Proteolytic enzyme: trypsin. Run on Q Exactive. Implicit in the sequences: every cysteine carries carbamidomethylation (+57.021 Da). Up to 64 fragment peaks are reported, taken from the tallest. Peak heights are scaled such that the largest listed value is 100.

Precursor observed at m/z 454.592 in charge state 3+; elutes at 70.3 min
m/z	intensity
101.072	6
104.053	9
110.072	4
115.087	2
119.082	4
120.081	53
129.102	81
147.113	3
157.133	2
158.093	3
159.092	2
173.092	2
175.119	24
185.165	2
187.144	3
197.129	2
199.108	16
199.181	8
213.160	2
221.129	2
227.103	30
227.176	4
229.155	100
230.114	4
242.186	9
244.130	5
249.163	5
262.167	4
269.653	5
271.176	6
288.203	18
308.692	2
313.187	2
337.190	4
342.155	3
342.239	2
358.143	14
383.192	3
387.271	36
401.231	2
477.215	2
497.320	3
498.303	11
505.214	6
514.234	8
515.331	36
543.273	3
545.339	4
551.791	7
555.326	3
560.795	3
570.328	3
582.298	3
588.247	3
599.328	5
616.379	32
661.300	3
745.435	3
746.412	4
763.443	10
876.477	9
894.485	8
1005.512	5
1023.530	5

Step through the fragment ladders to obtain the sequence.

Neutral mass 1360.754 Da (precursor m/z 454.592, 3+).

y ladder, starting at 19.018 for water plus a proton, read from the C-terminus:
y1 175.119: +156.101 = R
y2 288.203: +113.084 = L/I
y3 387.271: +99.068 = V
y4 515.331: +128.060 = Q
y5 616.379: +101.048 = T
y6 763.443: +147.064 = F
y7 894.485: +131.042 = M
y8 1023.530: +129.045 = E
Intact peptide (MH+) less the final y ion: 338.23 = an unassigned stretch

b ions, from the N-terminus, starting at a proton (1.007):
b2 242.186: +241.179 = maybe K + L/I; order not shown
b? 599.328: +357.142 = an unassigned stretch

Between the cleavages of b 242.186 and y 1023.530, by the precursor mass: 97.05 = P

From these steps alone: (241.179 Da)PEMFTQVLR. L stands for leucine or isoleucine, which have the same mass.

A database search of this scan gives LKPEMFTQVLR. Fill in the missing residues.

241.179 = LK (calculated 241.179)
The whole peptide comes to 1360.754 Da, against 1360.754 measured.

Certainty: 98%
Ions assigned:
* 101.072 = imm. Q
* 104.053 = imm. M
* 120.081 = imm. F
* 158.093 = y1-NH3
* 175.119 = y1
* 185.165 = internal-VL-CO
* 199.108 = internal-PE-CO
* 213.160 = internal-VL
* 227.103 = internal-PE
* 230.114 = internal-TQ
* 242.186 = b2
* 271.176 = y2-NH3
* 288.203 = y2
* 308.692 = y5²⁺
* 358.143 = internal-PEM
* 387.271 = y3
* 497.320 = y4-H2O
* 498.303 = y4-NH3
* 505.214 = internal-PEMF
* 515.331 = y4
* 551.791 = y9-H2O²⁺
* 560.795 = y9²⁺
* 582.298 = b5-NH3
* 599.328 = b5
* 616.379 = y5
* 745.435 = y6-H2O
* 763.443 = y6
* 876.477 = y7-H2O
* 894.485 = y7
* 1005.512 = y8-H2O
* 1023.530 = y8